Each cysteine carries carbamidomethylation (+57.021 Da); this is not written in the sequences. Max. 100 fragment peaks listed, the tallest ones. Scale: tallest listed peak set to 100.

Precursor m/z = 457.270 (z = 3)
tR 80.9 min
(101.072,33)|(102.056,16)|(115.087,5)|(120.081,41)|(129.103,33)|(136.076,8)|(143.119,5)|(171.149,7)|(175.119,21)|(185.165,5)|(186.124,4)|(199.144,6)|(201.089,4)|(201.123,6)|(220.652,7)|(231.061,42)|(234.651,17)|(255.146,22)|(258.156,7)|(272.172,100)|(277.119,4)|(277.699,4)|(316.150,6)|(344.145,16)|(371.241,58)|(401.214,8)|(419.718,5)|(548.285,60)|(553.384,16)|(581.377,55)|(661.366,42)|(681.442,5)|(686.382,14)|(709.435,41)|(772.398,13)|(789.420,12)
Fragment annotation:
y1	175.119
y2	272.172
y3	401.214
y4	548.285
y5	661.366
y6	789.420
b2	258.156
b3	371.241
b3(2+)	186.124
b4(2+)	234.651
b5	581.377
b6	709.435
y2-17	255.146
y6-17	772.398
a5	553.384
a6	681.442
int FE	277.119
immonium Q	101.072
immonium E	102.056
immonium F	120.081
Interpretation: TRLPLQIFEPR (very strong)
Explained intensity: 77%; Bond coverage: 9 of 10; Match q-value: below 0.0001; Protein's organism: Paracoccus denitrificans; Order not fixed by the main ion series: T1-R2

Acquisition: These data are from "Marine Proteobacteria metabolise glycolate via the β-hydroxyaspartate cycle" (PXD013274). Taxon: Paracoccus denitrificans PD1222. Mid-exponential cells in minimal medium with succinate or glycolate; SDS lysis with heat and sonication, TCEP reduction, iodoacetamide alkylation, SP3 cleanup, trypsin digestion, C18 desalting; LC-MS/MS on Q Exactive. The protease used was trypsin. Recorded on Q Exactive.